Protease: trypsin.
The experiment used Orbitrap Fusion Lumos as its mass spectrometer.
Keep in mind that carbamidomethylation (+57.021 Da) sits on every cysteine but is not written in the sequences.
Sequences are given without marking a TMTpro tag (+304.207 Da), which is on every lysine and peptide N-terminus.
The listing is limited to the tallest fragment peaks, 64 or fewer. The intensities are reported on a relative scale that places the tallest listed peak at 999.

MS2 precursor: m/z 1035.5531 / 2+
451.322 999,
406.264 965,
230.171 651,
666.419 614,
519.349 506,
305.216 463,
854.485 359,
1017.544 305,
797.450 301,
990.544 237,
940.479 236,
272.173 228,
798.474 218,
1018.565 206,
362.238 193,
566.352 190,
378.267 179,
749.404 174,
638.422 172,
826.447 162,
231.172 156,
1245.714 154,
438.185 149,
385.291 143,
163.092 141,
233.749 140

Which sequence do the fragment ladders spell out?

Precursor record: m/z 1035.5531 | charge 2+ | neutral mass 2069.092 Da.

Take water plus a proton (19.018) as the start and read the y series from the C-terminus:
y1 451.322: +432.304 = K(+304.21)
y2 566.352: +115.030 = D
y? 940.479: +374.127 = an open gap
Whole peptide (MH+) minus the last y ion: 1129.62 = an open gap

b ladder (N-terminus first), start = proton (1.007):
b1 406.264: +405.257 = T with the terminal +304.21
b2 519.349: +113.085 = L/I
b3 666.419: +147.070 = F
b4 797.450: +131.031 = M
b5 854.485: +57.035 = G
b6 1017.544: +163.059 = Y

Across the two ladders, b 1017.544 to the complement of y 940.479: 113.08 = L/I

So far the sequence reads TLFMGYL[gap 374.127]DK, with masses in place of the unread parts. Any L could be I.

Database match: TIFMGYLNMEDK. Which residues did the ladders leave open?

Gap 374.127 -> NME (374.126)
Calculated mass 2069.082 Da; observed 2069.092 Da.

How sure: confident, 99%
Annotation:
| m/z | ion |
|---|---|
| 451.322 | y1 |
| 406.264 | b1 |
| 666.419 | b3 |
| 519.349 | b2 |
| 305.216 | intact tag |
| 854.485 | b5 |
| 1017.544 | b6 |
| 797.450 | b4 |
| 940.479 | y5 |
| 566.352 | y2 |
| 378.267 | a1 |
| 638.422 | a3 |